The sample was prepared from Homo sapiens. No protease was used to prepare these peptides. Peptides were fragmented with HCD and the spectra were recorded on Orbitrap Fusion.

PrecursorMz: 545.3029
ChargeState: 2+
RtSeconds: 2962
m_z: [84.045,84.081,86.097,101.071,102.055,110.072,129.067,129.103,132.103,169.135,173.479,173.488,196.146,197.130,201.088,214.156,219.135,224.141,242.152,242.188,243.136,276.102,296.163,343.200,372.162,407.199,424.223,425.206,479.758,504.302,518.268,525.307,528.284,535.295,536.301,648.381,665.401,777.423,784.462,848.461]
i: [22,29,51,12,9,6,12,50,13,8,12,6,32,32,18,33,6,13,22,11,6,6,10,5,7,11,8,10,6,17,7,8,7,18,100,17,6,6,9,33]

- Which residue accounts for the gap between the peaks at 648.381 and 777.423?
  That is a gap of 129.042, so it matches glutamate (E) (residue mass 129.043).

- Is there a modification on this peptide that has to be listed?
  Yes (oxidation on M7).

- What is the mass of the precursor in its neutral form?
  That works out to 1088.591 Da: (m/z − 1.00728) × 2.

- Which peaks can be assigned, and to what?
  precursor-H2O^2+	536.301
immonium L/I	86.097
a2	214.156
y7	848.461
immonium K-NH3	84.081
immonium E-H2O	84.045
b2	242.152
internal-AE	201.088
y4	535.295
y5	648.381
y1	132.103
b2-H2O	224.141
a1	101.071
internal-LK	242.188
y3	407.199
b3-NH3	296.163
b4-NH3	425.206
y7-CH4SO	784.462
immonium E	102.055
b4-H2O	424.223
y4-NH3	518.268
b8^2+	479.758
y6	777.423
b6-H2O	665.401
y2-NH3	243.136
internal-M(ox)Q	276.102
y3-CH4SO	343.200

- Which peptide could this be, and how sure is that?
  QIAELKM(ox)QL (confidence 0.99)

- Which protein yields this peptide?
  Myosin-11 (MYH11, P35749), residues 1077 to 1085 (not unique: other genes encoding it, 1).